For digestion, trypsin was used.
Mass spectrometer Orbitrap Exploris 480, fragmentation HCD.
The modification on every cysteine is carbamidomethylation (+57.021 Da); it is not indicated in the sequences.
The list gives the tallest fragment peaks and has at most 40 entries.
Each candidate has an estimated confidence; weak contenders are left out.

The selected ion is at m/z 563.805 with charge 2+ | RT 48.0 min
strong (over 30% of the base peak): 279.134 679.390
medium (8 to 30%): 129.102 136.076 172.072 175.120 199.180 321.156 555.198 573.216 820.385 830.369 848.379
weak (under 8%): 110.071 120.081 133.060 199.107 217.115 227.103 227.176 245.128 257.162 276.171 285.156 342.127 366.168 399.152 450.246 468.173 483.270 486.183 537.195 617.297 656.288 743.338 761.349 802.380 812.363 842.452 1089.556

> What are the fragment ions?
ion	m/z
y1	175.120
y4	483.270
y6	679.390
y7	842.452
b2	172.072
b3	285.156
a3	257.162
Y immonium	136.076

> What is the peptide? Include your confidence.
GNIYPVPNPR
Assignment confidence: 99%
Other possibilities: none in contention